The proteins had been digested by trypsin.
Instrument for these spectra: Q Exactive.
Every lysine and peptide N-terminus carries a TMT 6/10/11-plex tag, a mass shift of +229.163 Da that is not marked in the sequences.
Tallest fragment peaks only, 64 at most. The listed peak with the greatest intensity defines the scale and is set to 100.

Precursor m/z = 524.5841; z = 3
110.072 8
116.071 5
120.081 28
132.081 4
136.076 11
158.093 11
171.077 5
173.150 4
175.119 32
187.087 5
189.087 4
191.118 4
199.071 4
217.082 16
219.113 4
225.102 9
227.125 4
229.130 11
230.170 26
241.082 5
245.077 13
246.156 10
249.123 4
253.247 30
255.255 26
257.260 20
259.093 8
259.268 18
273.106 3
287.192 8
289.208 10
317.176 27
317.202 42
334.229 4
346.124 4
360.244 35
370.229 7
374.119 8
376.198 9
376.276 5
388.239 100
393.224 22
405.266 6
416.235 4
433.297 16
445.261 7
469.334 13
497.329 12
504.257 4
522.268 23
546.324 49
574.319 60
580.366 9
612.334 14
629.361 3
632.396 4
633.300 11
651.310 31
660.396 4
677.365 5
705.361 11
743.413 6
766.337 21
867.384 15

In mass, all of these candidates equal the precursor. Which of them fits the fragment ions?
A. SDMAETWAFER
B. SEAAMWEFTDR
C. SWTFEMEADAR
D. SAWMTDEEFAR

D, SAWMTDEEFAR.

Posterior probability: 0.99
Assigned peaks: y1 +R 175.119; y2 +A 246.156; y3 +F 393.224; y4 +E 522.268; y5 +E 651.310; y6 +D 766.337; y7 +T 867.384; b1 +S 317.202; b2 +A 388.239; b3 +W 574.319; b4 +M 705.361; y1-NH3 158.093; y2-NH3 229.130; y3-NH3 376.198; y4-H2O 504.257; y5-H2O 633.300; b2-H2O 370.229; a1 289.208; a2 360.244; a3 546.324; a4 677.365; internal TD-CO 189.087; internal FA-CO 191.118; internal TD-H2O 199.071; internal TD 217.082; internal FA 219.113; internal EE-H2O 241.082; internal DE 245.077; internal EE 259.093; internal TDE 346.124; internal DEE 374.119; F immonium 120.081; tag ion 230.170